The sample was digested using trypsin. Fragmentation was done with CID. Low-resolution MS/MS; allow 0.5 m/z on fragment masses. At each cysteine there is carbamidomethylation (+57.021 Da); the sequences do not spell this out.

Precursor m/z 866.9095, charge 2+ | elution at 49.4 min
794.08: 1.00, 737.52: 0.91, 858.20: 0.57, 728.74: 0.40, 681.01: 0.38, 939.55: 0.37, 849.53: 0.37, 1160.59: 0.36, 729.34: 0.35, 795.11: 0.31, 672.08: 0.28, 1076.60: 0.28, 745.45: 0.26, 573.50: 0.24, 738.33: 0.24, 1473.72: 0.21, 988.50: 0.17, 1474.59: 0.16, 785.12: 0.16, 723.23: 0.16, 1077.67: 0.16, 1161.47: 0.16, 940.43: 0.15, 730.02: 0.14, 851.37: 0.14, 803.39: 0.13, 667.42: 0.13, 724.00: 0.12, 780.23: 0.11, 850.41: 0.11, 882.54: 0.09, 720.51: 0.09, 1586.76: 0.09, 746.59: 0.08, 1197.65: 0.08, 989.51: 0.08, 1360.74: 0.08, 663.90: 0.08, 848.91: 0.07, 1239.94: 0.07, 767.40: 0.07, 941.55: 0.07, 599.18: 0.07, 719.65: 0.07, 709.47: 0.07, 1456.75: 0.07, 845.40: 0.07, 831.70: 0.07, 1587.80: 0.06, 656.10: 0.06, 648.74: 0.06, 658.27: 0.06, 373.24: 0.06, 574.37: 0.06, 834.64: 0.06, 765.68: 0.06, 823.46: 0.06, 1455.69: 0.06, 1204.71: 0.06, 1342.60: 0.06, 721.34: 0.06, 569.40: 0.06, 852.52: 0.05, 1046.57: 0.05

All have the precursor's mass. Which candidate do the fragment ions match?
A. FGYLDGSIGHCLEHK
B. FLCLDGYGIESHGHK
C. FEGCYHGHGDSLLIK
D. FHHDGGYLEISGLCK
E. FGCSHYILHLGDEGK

FEGCYHGHGDSLLIK, option C. Matched fragment ions of the b and y series: 4 for A, 2 for B, 18 for C, 4 for D and 3 for E.

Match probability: 0.99
Assigned peaks:
* 573.50 = y5
* 574.37 = y5+i
* 681.01 = b12^2
* 728.74 = y13^2
* 737.52 = b13^2
* 745.45 = y7
* 746.59 = y7+i
* 823.46 = a7
* 851.37 = b7
* 852.52 = b7+i
* 858.20 = parent-H2O^2
* 882.54 = y8
* 939.55 = y9
* 940.43 = y9+i
* 988.50 = b8
* 989.51 = b8+i
* 1076.60 = y10
* 1077.67 = y10+i
* 1160.59 = b10
* 1161.47 = b10+i
* 1342.60 = b12-H2O
* 1360.74 = b12
* 1455.69 = b13-H2O
* 1456.75 = y13
* 1473.72 = b13
* 1474.59 = b13+i
* 1586.76 = b14
* 1587.80 = b14+i